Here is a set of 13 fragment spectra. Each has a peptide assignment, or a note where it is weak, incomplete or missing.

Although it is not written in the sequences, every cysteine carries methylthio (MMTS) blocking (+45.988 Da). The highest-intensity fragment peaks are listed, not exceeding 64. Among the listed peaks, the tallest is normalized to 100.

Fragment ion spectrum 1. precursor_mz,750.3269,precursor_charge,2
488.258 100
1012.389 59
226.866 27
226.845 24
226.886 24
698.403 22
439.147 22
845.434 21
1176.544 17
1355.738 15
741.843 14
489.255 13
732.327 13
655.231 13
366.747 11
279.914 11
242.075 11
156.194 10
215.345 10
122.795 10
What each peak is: none
Call: no reliable match

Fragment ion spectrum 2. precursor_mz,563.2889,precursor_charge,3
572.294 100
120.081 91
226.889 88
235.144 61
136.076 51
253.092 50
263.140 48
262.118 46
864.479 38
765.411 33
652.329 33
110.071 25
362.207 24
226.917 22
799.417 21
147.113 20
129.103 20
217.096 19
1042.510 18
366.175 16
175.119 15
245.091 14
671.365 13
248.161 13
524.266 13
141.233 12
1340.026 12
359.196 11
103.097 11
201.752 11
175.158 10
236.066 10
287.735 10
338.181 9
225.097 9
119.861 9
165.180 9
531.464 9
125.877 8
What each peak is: y4 at 572.294; imm. F at 120.081; imm. Y at 136.076; b2 at 262.118; imm. H at 110.071; y6 at 799.417; y8 at 1042.510; y1 at 175.119; b2-NH3 at 245.091; y5 at 671.365; y2 at 338.181
Call: FNLTGLNEQVPHYR
ID confidence: 95%
Runners-up: none close
Molecular formula: C76H114N22O22
Precursor mass error: -1.7 ppm
Share of listed intensity explained: 39%

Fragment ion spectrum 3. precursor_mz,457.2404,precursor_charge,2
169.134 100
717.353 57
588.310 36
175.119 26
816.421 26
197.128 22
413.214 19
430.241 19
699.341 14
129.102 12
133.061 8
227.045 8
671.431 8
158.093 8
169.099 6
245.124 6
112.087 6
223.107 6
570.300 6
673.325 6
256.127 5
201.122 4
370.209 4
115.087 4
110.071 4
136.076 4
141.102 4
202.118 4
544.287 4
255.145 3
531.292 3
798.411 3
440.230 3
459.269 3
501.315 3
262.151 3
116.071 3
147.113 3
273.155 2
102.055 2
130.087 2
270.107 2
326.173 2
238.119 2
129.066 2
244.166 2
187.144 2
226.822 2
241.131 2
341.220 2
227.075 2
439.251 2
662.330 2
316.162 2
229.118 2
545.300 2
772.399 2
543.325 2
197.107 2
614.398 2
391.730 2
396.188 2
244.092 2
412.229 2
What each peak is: a2 at 169.134; y7 at 717.353; y6 at 588.310; y1 at 175.119; y8 at 816.421; b2 at 197.128; y4-NH3 at 413.214; y4 at 430.241; y7-H2O at 699.341; y1-NH3 at 158.093; internal-PA at 169.099; y2-NH3 at 245.124; imm. R-NH3 at 112.087; y6-H2O at 570.300; internal-GTP at 256.127; internal-VE-CO at 201.122; internal-PA-CO at 141.102; y5 at 531.292; y8-H2O at 798.411; y2 at 262.151; imm. E at 102.055; b3 at 326.173; internal-GTP-H2O at 238.119; y3-NH3 at 316.162; internal-VE at 229.118; y4-H2O at 412.229
Call: PVEGTPASR
ID confidence: 90%
Runners-up: none close
Molecular formula: C38H64N12O14
Precursor mass error: -0.3 ppm
Share of listed intensity explained: 75%

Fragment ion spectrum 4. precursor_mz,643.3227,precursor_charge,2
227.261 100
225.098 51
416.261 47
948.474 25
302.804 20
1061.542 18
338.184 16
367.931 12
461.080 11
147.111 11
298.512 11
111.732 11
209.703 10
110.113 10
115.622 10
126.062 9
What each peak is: b2 at 225.098; y9 at 948.474; y10 at 1061.542; b3 at 338.184; y1 at 147.111
Call: SHISDQSPLSSK
ID confidence: 80%
Runners-up: none close

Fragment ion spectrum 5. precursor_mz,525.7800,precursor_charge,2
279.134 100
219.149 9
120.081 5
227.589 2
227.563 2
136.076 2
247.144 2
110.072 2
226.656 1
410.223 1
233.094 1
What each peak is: a2 at 233.094
Call: EMISSLGVSK
ID confidence: 45%
Runners-up: none close

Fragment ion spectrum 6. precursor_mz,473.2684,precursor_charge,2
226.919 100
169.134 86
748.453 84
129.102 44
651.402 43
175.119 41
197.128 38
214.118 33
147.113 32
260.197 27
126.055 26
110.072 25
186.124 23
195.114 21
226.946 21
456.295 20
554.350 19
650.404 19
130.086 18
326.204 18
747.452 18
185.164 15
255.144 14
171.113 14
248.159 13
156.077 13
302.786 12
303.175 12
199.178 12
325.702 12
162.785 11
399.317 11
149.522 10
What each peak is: none
Call: not identified

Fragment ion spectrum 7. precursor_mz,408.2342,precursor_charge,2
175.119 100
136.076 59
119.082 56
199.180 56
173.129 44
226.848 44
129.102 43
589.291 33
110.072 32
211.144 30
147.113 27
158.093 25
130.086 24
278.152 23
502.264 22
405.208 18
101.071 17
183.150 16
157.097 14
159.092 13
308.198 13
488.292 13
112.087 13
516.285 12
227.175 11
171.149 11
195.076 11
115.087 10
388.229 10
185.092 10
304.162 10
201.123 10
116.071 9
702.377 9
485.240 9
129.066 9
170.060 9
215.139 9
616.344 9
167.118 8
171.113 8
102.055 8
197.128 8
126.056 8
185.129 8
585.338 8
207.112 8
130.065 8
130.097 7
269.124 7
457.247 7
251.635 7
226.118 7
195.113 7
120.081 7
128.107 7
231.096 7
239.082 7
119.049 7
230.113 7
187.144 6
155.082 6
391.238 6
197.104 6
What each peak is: y1 at 175.119; a2 at 199.180; y5 at 589.291; y1-NH3 at 158.093; y4 at 502.264; y3 at 405.208; imm. R-NH3 at 112.087; b2 at 227.175; y2 at 304.162; y6 at 702.377; y4-NH3 at 485.240; imm. E at 102.055; y4++ at 251.635
Call: LLSPTER
ID confidence: 95%
Runners-up: none close
Molecular formula: C35H62N10O12
Precursor mass error: -1.2 ppm
Share of listed intensity explained: 30%

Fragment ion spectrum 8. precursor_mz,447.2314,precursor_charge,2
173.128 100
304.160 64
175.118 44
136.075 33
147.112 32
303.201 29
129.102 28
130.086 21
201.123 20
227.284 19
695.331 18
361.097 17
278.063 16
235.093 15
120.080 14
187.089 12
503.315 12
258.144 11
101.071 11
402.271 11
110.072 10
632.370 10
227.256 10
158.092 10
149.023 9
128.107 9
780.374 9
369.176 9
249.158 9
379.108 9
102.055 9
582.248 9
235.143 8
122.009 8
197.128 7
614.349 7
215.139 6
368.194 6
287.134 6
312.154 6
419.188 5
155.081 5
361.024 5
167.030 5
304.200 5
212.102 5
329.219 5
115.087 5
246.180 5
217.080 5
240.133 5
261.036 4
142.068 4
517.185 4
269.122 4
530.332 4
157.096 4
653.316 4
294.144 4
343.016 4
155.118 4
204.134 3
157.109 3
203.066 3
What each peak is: y1 at 147.112; y3 at 303.201; y1-H2O at 129.102; y1-NH3 at 130.086; a2 at 235.093; y5 at 503.315; imm. Q at 101.071; y4 at 402.271; y7 at 780.374; y6-NH3 at 614.349; y2 at 246.180
Call: ICQTVGVK
ID confidence: 95%
Runners-up: none close
Molecular formula: C37H68N10O11S2
Precursor mass error: -3.1 ppm
Share of listed intensity explained: 22%

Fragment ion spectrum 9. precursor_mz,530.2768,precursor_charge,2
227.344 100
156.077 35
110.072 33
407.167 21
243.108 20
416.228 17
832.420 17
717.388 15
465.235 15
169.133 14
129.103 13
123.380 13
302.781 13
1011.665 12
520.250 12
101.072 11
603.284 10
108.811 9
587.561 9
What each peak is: none
Call: no confident match

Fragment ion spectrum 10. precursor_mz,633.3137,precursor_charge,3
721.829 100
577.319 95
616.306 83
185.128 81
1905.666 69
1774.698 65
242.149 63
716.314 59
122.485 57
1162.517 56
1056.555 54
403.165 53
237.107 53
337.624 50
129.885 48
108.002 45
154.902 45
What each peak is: b2 at 185.128; y6 at 716.314; y10 at 1162.517
Call: ALIQYFSPYVSADMHR
ID confidence: 60%
Runners-up: none close

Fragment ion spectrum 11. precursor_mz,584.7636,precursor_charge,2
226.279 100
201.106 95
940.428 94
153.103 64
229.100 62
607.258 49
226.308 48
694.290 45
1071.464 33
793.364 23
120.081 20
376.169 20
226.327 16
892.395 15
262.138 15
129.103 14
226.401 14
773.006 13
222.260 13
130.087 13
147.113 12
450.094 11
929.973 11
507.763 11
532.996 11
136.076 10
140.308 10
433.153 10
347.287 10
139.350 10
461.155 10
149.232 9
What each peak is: none
Call: none found

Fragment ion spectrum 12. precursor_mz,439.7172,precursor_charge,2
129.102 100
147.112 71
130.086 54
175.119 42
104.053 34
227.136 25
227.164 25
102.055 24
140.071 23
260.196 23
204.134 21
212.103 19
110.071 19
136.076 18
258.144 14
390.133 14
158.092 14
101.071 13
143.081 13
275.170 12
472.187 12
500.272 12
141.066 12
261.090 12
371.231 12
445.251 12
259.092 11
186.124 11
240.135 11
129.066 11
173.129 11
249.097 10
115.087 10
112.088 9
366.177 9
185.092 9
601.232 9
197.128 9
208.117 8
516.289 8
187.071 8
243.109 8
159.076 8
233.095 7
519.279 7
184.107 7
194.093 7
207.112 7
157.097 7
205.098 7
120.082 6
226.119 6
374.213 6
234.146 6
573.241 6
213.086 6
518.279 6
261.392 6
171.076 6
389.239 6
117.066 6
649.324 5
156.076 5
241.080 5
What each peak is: y1-H2O at 129.102; y1 at 147.112; y1-NH3 at 130.086; imm. M at 104.053; imm. E at 102.055; y2 at 260.196; b2-H2O at 212.103; internal-MEE at 390.133; a1 at 101.071; b4-H2O at 472.187; y4-H2O at 500.272; y3-H2O at 371.231; b5-H2O at 601.232; b2-NH3 at 213.086; y4 at 518.279; y3 at 389.239; y5 at 649.324
Call: QTMEELK
ID confidence: 95%
Runners-up: none close
Molecular formula: C36H63N9O14S
Precursor mass error: -1.9 ppm
Share of listed intensity explained: 45%

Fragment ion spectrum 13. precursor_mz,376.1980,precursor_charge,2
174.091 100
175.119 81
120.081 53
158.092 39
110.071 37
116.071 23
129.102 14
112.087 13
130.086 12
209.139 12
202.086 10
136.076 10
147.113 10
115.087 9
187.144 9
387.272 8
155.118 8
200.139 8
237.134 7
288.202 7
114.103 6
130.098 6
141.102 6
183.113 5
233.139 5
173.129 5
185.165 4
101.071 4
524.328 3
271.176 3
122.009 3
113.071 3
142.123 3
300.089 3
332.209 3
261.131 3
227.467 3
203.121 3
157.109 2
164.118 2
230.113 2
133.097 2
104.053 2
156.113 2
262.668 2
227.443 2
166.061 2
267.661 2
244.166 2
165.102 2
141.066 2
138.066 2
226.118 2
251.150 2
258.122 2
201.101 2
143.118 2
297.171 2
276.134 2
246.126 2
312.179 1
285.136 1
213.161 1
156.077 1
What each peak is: none
Call: no peptide assigned

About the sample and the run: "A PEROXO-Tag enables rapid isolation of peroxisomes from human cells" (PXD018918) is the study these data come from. organism=Homo sapiens. The protease here was trypsin. Instrument: Q Exactive HF-X.